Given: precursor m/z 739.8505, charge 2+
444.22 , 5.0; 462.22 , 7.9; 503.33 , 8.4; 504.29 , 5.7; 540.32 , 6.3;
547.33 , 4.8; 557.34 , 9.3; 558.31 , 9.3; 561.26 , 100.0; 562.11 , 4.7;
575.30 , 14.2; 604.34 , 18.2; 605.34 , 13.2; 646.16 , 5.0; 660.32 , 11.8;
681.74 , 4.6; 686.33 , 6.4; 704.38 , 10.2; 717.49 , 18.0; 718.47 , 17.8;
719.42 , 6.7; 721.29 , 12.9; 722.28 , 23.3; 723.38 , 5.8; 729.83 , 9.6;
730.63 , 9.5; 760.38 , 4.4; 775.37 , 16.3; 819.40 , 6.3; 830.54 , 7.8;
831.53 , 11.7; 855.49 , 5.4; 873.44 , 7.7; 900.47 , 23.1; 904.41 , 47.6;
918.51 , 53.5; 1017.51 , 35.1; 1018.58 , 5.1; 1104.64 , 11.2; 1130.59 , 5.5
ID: GGSFLIEDVPC[Carbamidomethyl]ER
Match probability: 0.99
PTMs: carbamidomethylation on C11 | Molecular formula: C63H99N17O22S | Theoretical neutral mass: 1477.6871 Da | Mass error: -0.5 ppm | Share of listed intensity explained: 62% | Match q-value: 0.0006 | Taxon: Thermaerobacillus caldiproteolyticus | Order not fixed by the main ion series: G1-F4, P10-R13
Identified fragments: 561.26 is y4+; 660.32 is y5+; 775.37 is y6+; 904.41 is y7+; 1017.51 is y8+; 1130.59 is y9+; 462.22 is b5+; 575.30 is b6+; 704.38 is b7+; 819.40 is b8+; 918.51 is b9+; 444.22 is b5-H2O+; 557.34 is b6-H2O+; 686.33 is b7-H2O+; 900.47 is b9-H2O+; 547.33 is a6+; 562.11 is y4+ 13C; 1018.58 is y8+ 13C

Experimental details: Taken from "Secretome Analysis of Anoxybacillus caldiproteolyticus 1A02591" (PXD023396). Biological source: Thermaerobacillus caldiproteolyticus. Sample details: strain: 1A02591; material: culture supernatant (secretome); medium: casein medium (0.3% casein, 0.2% yeast extract, artificial seawater, pH 7.5); time: 12 h growth at 55°C; extract: TCA/acetone precipitated proteins, trypsin digest; genome: JAEILW000000000. For digestion, trypsin was used. Spectra from LTQ Orbitrap Elite, fragmentation method CID. Low-resolution MS/MS; allow 0.5 m/z on fragment masses.